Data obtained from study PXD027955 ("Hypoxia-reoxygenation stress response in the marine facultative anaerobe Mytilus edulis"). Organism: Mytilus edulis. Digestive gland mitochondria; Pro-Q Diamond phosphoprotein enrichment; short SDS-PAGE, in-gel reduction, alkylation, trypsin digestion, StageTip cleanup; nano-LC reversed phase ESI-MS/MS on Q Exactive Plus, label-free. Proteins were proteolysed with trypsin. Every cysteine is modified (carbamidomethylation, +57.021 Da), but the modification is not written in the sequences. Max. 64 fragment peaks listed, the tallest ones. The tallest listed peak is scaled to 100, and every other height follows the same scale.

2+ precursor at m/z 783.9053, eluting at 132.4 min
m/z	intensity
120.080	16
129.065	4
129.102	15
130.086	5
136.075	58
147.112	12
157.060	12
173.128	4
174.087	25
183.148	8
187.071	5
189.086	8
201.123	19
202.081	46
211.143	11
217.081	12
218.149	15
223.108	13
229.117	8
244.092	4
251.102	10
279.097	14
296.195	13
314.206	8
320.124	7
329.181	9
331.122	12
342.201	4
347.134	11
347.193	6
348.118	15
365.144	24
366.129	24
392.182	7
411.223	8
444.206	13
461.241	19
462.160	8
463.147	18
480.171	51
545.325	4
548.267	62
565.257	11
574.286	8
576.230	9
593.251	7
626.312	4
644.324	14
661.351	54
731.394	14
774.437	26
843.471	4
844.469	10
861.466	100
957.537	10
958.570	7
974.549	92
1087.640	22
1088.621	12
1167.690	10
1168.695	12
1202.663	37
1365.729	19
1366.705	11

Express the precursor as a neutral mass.
The expression (m/z − 1.00728) × 2 evaluates to 1565.796 Da.

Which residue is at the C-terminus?
Lysine, K.

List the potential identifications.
{"NSYDILSIISNEAK": "secure"}

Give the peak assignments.
129.102 -> y1-H2O, 130.086 -> y1-NH3, 136.075 -> Y immonium, 147.112 -> y1, 174.087 -> a2, 201.123 -> y2-NH3, 202.081 -> b2, 218.149 -> y2, 223.108 -> int(SY-CO), 229.117 -> int(DI), 244.092 -> int(NE), 251.102 -> int(SY), 279.097 -> int(YD), 296.195 -> int(ILS-H2O), 314.206 -> int(ILS), 329.181 -> y3-H2O, 331.122 -> int(SNE), 342.201 -> int(DIL), 347.134 -> b3-H2O, 347.193 -> y3, 348.118 -> b3-NH3, 365.144 -> b3, 366.129 -> int(SYD), 392.182 -> int(YDI), 444.206 -> y4-NH3, 461.241 -> y4, 462.160 -> b4-H2O, 463.147 -> b4-NH3, 480.171 -> b4, 548.267 -> y5, 565.257 -> a5, 576.230 -> b5-NH3, 593.251 -> b5, 644.324 -> y6-NH3, 661.351 -> y6, 774.437 -> y7, 861.466 -> y8, 957.537 -> y9-NH3, 974.549 -> y9, 1087.640 -> y10, 1202.663 -> y11, 1365.729 -> y12

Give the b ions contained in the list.
b2, b3, b4 and b5.

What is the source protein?
PEX11B (MEDL_18289, A0A8S3R3V8), residues 84 to 97.

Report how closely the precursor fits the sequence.
Calculation gives m/z 783.9041, hence an error of +1.5 ppm.

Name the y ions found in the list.
y1, y2, y3, y4, y5, y6, y7, y8, y9, y10, y11 and y12.